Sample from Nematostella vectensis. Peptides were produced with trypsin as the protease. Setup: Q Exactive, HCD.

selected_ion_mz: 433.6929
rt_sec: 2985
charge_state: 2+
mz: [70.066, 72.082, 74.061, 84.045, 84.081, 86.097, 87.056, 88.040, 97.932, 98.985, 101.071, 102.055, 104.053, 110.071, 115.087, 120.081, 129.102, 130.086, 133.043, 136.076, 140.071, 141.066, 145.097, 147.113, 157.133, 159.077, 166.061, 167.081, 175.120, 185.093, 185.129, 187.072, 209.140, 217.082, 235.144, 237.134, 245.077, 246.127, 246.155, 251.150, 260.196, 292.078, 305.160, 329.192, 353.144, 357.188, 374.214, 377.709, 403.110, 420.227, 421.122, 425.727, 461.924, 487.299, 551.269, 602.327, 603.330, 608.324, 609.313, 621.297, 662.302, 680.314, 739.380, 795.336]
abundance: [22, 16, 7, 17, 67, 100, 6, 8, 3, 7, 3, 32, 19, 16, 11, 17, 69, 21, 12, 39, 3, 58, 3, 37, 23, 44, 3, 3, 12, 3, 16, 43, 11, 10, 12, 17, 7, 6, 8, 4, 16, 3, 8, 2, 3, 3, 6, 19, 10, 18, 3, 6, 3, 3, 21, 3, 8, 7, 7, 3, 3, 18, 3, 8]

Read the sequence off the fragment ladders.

The precursor m/z of 433.6929 at charge 2+ translates to a neutral mass of 865.371 Da.

y series, C-terminal end first, starting from the mass of water plus a proton (19.018):
y1 147.113: +128.095 = K
y2 260.196: +113.083 = L/I
y3 420.227: +160.031 = C(+57.02)
y4 551.269: +131.042 = M
y5 680.314: +129.045 = E
y6 795.336: +115.022 = D
End of the y ladder to MH+: 71.04 = A

It matches ADEMC(cam)LK, which is 865.367 Da by calculation. Caveat: nothing in these steps tells L from I.

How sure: very high, 99%
Annotation: y1 = 147.113, y2 = 260.196, y3 = 420.227, y4 = 551.269, y5 = 680.314, y6 = 795.336, b2 = 187.072, y1-H2O = 129.102, y1-NH3 = 130.086, y5-H2O = 662.302, a2 = 159.077, internal EMC(cam)-H2O = 403.110, internal EMC(cam) = 421.122, Imm-E-H2O = 84.045, Imm-K-NH3 = 84.081, Imm-L/I = 86.097, Imm-D = 88.040, Imm-E = 102.055, Imm-M = 104.053, Imm-C(cam) = 133.043